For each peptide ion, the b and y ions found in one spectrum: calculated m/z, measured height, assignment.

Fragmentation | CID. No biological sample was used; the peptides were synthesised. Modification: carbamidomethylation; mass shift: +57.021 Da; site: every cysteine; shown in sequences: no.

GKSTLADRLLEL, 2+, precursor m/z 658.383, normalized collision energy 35
261.145 80 y2
273.156 10 b3
374.229 40 y3
415.243 20 y7++
471.785 60 y8++
487.313 90 y4
522.308 40 y9++
528.314 290 b10++
558.325 60 b6
565.824 30 y10++
592.835 999 b11++
629.872 90 y11++
643.414 110 y5
673.352 60 b7
758.441 130 y6
829.478 360 y7
942.562 200 y8
1043.609 110 y9
1055.621 230 b10
1130.642 240 y10
1184.663 20 b11

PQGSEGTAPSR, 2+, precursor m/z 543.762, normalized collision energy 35
175.119 20 y1
226.119 270 b2
262.151 10 y2
283.140 60 b3
359.204 220 y3
370.172 40 b4
430.241 160 y4
431.207 50 y9++
495.236 110 y10++
499.215 130 b5
531.289 110 y5
556.236 10 b6
588.310 290 y6
657.284 20 b7
717.353 130 y7
728.321 40 b8
804.385 120 y8
825.374 10 b9
861.406 999 y9
989.465 60 y10

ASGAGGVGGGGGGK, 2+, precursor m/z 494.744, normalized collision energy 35
147.113 21 y1
159.076 32 b2
204.134 74 y2
216.098 95 b3
245.124 21 y7++
261.156 74 y3
287.135 252 b4
318.177 53 y4
344.156 126 b5
351.680 95 y10++
375.199 63 y5
387.199 74 y11++
401.178 179 b6
415.709 778 y12++
432.220 473 y6
459.225 452 y13++
489.242 999 y7
500.246 42 b7
557.268 74 b8
588.310 273 y8
614.289 74 b9
645.331 421 y9
671.311 84 b10
702.353 915 y10
728.332 11 b11
773.390 95 y11
785.354 53 b12
830.411 221 y12

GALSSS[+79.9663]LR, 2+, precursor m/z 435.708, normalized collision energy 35
129.066 30 b2
175.119 60 y1
242.150 250 b3
288.203 60 y2
329.182 210 b4
371.678 999 y6++
407.197 180 y7++
416.214 60 b5
455.201 90 y3
542.233 340 y4
583.212 10 b6
629.265 759 y5
696.296 20 b7
742.349 110 y6

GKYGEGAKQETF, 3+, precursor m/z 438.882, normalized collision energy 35
166.086 210 y1
186.124 10 b2
267.134 30 y2
332.158 10 b7++
390.698 10 y7++
524.757 90 b10++
535.251 10 b5
565.262 20 y10++
575.280 999 b11++
652.330 20 y5
663.310 10 b7

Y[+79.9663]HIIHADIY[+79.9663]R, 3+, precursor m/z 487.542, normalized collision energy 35
175.119 140 y1
209.578 30 y2++
247.594 20 b3++
266.120 40 y3++
304.136 30 b4++
323.633 40 y4++
359.152 470 y5++
372.665 999 b5++
381.096 390 b2
408.184 350 b6++
418.149 230 y2
427.681 470 y6++
465.697 809 b7++
494.180 100 b3
522.239 40 b8++
531.233 400 y3
540.766 330 y8++
607.264 270 b4
609.295 80 y9++
643.754 100 b9++
646.260 639 y4
717.297 679 y5
744.323 170 b5
815.360 10 b6
854.356 20 y6
930.387 30 b7

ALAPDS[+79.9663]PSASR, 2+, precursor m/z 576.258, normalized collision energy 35
185.128 50 b2
256.166 80 b3
262.151 10 y2
400.153 60 y7++
448.679 999 y8++
468.245 10 b5
484.198 609 y9++
517.273 60 y5
540.740 20 y10++
635.244 10 b6
684.271 30 y6
799.298 10 y7
896.351 250 y8
967.388 40 y9

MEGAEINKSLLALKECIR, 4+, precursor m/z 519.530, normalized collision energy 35
175.119 30 y1
224.620 10 y3++
261.090 240 b2
288.203 20 y2
289.142 10 y4++
297.169 10 y7+++
318.112 40 b3
334.864 30 y8+++
353.189 40 y5++
372.558 40 y9+++
389.149 60 b4
401.569 20 y10+++
409.731 100 y6++
437.210 80 b8++
444.267 60 y11+++
445.250 330 y7++
448.234 60 y3
480.726 50 b9++
482.282 380 y12+++
500.281 819 b14+++
501.792 589 y8++
537.268 30 b10++
543.296 30 b15+++
558.334 320 y9++
562.991 90 y14+++
577.276 110 y4
586.670 110 y15+++
593.810 100 b11++
596.639 40 b16+++
601.850 989 y10++
605.677 849 y16+++
631.276 350 b6
634.334 30 b17+++
648.691 999 y17+++
665.897 210 y11++
685.871 50 b13++
705.371 60 y5
722.919 220 y12++
745.319 20 b7
779.461 90 y13++
818.455 10 y6
843.982 40 y14++
960.445 10 b9
1073.530 10 b10

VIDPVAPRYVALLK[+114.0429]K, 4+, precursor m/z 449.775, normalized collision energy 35
213.160 80 b2
308.213 10 y4++
328.187 30 b3
389.251 30 y2
425.239 10 b4
457.954 10 y11+++
490.305 260 y12+++
502.335 50 y3
524.308 10 b5
528.647 999 y13+++
555.819 20 b10++
566.342 30 y14+++
591.338 50 b11++
601.374 100 y9++
615.419 20 y4
636.893 90 y10++
647.880 30 b12++
686.456 50 y5
734.954 20 y12++

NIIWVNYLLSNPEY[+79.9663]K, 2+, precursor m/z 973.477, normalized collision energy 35
341.218 140 b3
390.142 170 y2
465.702 10 y7++
519.185 20 y3
527.298 180 b4
603.776 20 y9++
616.238 869 y4
626.366 230 b5
660.797 40 y10++
710.331 20 y11++
730.281 599 y5
740.409 80 b6
803.371 220 y12++
817.313 999 y6
859.913 180 y13++
903.472 370 b7
916.455 120 y14++
930.397 709 y7
1016.556 250 b8
1043.481 380 y8
1129.641 450 b9
1206.544 260 y9
1216.672 470 b10
1320.587 589 y10
1330.715 280 b11
1419.656 260 y11
1427.768 30 b12
1556.811 70 b13
1605.735 390 y12
1718.819 100 y13
1799.840 30 b14

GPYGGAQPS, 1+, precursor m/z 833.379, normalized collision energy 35
318.145 20 b3
331.161 40 y3
375.166 10 b4
432.188 40 b5
503.225 160 b6
516.241 70 y6
631.283 999 b7
679.305 30 y7
728.336 80 b8